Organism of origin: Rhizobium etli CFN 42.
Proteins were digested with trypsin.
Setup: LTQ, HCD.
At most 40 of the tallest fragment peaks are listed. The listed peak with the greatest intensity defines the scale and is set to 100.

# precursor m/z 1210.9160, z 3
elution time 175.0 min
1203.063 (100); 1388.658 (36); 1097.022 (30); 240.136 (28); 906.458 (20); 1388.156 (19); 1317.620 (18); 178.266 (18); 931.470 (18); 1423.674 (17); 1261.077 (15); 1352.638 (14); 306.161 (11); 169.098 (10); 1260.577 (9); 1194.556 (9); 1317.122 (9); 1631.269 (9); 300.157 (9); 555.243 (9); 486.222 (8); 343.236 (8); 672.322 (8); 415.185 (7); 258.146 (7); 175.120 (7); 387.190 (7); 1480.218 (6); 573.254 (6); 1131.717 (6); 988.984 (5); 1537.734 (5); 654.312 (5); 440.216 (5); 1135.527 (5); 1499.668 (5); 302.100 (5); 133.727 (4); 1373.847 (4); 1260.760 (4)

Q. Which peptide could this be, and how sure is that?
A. VSAIDADLAAALDPDSEDRVTQLENDQVLMEMR
Confidence in the match: 99%
Runners-up: -

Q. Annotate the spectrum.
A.
b2-H2O	169.098
y1	175.120
b3-H2O	240.136
b3	258.146
int. AID	300.157
int. DAD	302.100
y2	306.161
int. SAID	387.190
int. IDAD	415.185
b7-H2O	654.312
b7	672.322
y7	906.458
y15++	931.470
y16++	988.984
y18++	1097.022
y9	1135.527
y20-NH3++	1194.556
y20++	1203.063
y21++	1260.577
y21++ isotope	1261.077
y22++	1317.122
y22++ isotope	1317.620
y23++	1352.638
y24++	1388.156
y24++ isotope	1388.658
y25++	1423.674
y26++	1480.218
y27++	1537.734

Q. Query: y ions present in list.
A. y1, y2, y7, y9, y15, y16, y18, y20, y21, y22, y23, y24, y25, y26 and y27.

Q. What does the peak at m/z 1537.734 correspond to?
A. You are looking at y27++ at m/z 1537.734, which corresponds to the last 27 residues (DLAAALDPDSEDRVTQLENDQVLMEMR), charge 2+.